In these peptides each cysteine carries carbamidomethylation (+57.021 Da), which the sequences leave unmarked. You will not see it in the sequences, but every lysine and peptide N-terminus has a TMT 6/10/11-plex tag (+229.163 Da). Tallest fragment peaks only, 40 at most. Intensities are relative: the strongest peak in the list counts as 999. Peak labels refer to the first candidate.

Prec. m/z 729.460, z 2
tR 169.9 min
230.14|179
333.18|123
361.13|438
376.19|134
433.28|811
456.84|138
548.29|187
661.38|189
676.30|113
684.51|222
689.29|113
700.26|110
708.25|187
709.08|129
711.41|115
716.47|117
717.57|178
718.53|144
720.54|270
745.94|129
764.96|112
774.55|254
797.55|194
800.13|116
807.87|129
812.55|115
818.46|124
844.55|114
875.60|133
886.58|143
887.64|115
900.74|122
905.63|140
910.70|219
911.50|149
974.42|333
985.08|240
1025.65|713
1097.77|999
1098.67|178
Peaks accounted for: y8 1097.77, y2 433.28, b7 1025.65, b1 361.13, precursor-H2O++ 720.54, y5 774.55, b4 684.51, b6 910.70, b5 797.55, y4 661.38, y3 548.29, y8 isotope 1098.67, y1 376.19, a1 333.18, y6 887.64
Potential peptides:
#1 MPLLLIDGK (99%)
Intensity explained: 58% | Cleavages seen: 7 of 8 | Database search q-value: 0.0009 | Protein match: Lymphocyte cytosolic protein 2 (LCP2, Q13094) | Position in protein: 508-516 | Taxon: Homo sapiens | Precursor neutral mass: 1456.905 Da | Residues whose order the peaks leave open: P2-L3

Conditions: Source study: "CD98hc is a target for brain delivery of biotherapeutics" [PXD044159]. The biological source of the sample is Homo sapiens. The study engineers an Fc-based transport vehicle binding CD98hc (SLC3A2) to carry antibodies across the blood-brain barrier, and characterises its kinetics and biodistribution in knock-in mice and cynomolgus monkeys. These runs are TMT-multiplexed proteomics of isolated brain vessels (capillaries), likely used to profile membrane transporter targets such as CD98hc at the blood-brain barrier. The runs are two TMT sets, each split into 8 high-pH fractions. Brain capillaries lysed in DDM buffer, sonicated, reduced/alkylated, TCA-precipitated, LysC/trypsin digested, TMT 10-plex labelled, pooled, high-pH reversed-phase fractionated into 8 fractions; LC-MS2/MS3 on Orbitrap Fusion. Protein digestion was performed with trypsin. Instrument used: Orbitrap Fusion. Fragmentation used: CID. Fragments were measured at unit resolution, so match them within 0.5 m/z.